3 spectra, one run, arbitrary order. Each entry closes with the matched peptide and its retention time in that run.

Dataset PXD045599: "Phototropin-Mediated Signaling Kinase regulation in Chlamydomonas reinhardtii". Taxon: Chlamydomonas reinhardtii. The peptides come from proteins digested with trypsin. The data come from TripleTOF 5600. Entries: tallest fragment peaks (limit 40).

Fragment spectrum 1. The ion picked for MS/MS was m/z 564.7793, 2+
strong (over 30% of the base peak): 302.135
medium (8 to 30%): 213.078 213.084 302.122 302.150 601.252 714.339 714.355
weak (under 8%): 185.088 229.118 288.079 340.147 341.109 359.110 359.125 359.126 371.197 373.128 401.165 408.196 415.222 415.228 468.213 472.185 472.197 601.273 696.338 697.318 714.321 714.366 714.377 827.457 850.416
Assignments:
302.14: y3 +PDA
415.22: y4 +I
229.12: b2 +ID
401.17: b4 +DG
472.20: b5 +A
714.34: b7 +IE
First choice: IDDGAIEIPDA (high)
Retention time: 71.5 min

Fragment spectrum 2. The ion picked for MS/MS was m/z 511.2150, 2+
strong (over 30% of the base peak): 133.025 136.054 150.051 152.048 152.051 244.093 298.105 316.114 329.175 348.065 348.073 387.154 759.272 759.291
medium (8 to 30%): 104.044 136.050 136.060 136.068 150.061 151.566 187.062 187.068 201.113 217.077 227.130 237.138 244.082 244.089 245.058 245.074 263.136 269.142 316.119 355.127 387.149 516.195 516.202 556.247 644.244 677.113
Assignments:
150.06: y1 +M
263.14: y2 +I
187.07: b2 +AD
316.11: b3 +E
387.15: b4 +A
516.20: b5 +E
644.24: b7 +GA
759.27: b8 +D
298.11: b3-H2O
First choice: ADEAEGADIM (high)
Retention time: 55.1 min

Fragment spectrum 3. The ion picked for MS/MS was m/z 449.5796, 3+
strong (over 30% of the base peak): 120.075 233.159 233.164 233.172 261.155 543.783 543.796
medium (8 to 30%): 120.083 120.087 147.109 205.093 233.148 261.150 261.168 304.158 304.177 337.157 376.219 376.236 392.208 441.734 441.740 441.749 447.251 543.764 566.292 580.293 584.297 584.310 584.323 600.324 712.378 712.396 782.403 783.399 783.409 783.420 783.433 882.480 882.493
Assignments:
376.22: y4
447.25: y5 +A
584.31: y6 +H
712.38: y7 +Q
783.41: y8 +A
392.21: y8++
882.48: y9 +V
441.74: y9++
543.78: y11++ +GF
600.32: y12++ +L
261.16: b2 +FL
566.29: y6-H2O
441.73: b8-H2O++
233.16: a2
337.16: int(AQH)
120.08: Imm-F
First choice: FLGFVAQHAATGK (high)
Retention time: 60.8 min